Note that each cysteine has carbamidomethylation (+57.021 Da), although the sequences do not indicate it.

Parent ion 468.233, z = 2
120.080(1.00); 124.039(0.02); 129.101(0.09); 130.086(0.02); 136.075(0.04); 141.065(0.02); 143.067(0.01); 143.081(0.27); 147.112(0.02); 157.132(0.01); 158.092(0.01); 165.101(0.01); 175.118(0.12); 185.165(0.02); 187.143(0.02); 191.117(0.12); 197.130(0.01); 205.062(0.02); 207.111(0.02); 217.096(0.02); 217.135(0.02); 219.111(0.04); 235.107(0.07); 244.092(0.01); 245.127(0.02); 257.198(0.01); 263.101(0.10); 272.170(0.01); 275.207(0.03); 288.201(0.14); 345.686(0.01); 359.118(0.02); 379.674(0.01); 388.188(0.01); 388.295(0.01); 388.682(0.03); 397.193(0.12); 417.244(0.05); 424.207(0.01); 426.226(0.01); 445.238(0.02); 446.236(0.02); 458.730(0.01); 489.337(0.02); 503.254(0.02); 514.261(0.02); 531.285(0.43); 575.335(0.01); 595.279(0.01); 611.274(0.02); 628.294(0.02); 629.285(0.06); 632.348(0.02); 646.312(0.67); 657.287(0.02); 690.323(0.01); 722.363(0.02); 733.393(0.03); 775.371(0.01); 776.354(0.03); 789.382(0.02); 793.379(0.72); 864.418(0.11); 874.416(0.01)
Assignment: AAFDNELR, probability 99%
Modifications: none
Chemical formula: C40H62N12O14
From protein: Anaphase-promoting complex subunit 2 (apc-2, P34514)
Protein's organism: Caenorhabditis elegans
Measured neutral mass: 934.451 Da
Peak assignments:
  120.080 Imm-F
  143.081 b2
  158.092 y1-NH3
  175.118 y1
  191.117 int. AF-CO
  219.111 int. AF
  235.107 int. FD-CO
  244.092 int. NE
  263.101 int. FD
  288.201 y2
  359.118 int. DNE
  388.188 y6-H2O++
  388.682 y6-NH3++
  397.193 y6++
  417.244 y3
  514.261 y4-NH3
  531.285 y4
  629.285 y5-NH3
  646.312 y5
  775.371 y6-H2O
  776.354 y6-NH3
  793.379 y6
  864.418 y7

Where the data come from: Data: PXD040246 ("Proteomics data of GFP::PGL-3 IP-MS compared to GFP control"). Derived from Caenorhabditis elegans. Sample conditions: material: embryos; treatment: heat stress (26 °C); extract: GFP-Trap immunoprecipitation. Digestion enzyme: trypsin. Instrument: Orbitrap Exploris 480, HCD.